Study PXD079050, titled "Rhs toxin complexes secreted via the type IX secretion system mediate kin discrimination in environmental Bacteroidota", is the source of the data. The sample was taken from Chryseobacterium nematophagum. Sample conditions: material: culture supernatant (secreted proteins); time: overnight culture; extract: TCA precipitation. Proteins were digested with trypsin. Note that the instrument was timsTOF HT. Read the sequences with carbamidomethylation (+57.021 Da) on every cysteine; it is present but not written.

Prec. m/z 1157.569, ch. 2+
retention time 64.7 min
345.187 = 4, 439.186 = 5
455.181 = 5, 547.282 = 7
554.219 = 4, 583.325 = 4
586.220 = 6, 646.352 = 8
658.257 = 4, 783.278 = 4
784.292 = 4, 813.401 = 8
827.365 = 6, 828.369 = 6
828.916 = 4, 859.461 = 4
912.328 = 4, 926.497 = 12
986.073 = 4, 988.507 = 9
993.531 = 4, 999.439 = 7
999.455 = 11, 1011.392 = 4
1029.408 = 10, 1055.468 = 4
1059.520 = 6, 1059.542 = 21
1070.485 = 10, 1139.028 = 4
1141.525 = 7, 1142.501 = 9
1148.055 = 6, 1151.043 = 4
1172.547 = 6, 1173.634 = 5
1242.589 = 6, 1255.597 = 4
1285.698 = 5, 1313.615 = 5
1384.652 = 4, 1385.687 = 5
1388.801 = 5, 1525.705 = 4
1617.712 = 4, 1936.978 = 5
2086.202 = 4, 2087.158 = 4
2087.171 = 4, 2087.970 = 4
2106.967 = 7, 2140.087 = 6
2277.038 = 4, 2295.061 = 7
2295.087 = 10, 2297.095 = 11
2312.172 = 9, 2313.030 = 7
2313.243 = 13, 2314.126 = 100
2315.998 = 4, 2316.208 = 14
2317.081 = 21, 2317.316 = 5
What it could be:
* SSDTYNDFVLLAENVVNNTAK - 99%
Chemical formula: C100H156N26O37; Theoretical neutral mass: 2313.1125 Da; Explained intensity: 39%; Cleavages seen: 10 of 20; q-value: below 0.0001
What each peak is:
345.187 = 4 = none, 439.186 = 5 = none
455.181 = 5 = none, 547.282 = 7 = y5
554.219 = 4 = b5, 583.325 = 4 = none
586.220 = 6 = none, 646.352 = 8 = y6
658.257 = 4 = none, 783.278 = 4 = b7
784.292 = 4 = none, 813.401 = 8 = none
827.365 = 6 = none, 828.369 = 6 = none
828.916 = 4 = none, 859.461 = 4 = y8
912.328 = 4 = b8-H2O, 926.497 = 12 = none
986.073 = 4 = none, 988.507 = 9 = y9
993.531 = 4 = none, 999.439 = 7 = none
999.455 = 11 = none, 1011.392 = 4 = b9-H2O
1029.408 = 10 = b9, 1055.468 = 4 = none
1059.520 = 6 = none, 1059.542 = 21 = y10
1070.485 = 10 = none, 1139.028 = 4 = none
1141.525 = 7 = none, 1142.501 = 9 = b10
1148.055 = 6 = none, 1151.043 = 4 = none
1172.547 = 6 = none, 1173.634 = 5 = none
1242.589 = 6 = none, 1255.597 = 4 = b11
1285.698 = 5 = y12, 1313.615 = 5 = none
1384.652 = 4 = none, 1385.687 = 5 = none
1388.801 = 5 = none, 1525.705 = 4 = none
1617.712 = 4 = none, 1936.978 = 5 = none
2086.202 = 4 = none, 2087.158 = 4 = none
2087.171 = 4 = none, 2087.970 = 4 = none
2106.967 = 7 = none, 2140.087 = 6 = y19
2277.038 = 4 = none, 2295.061 = 7 = none
2295.087 = 10 = none, 2297.095 = 11 = none
2312.172 = 9 = none, 2313.030 = 7 = none
2313.243 = 13 = none, 2314.126 = 100 = precursor
2315.998 = 4 = none, 2316.208 = 14 = none
2317.081 = 21 = none, 2317.316 = 5 = none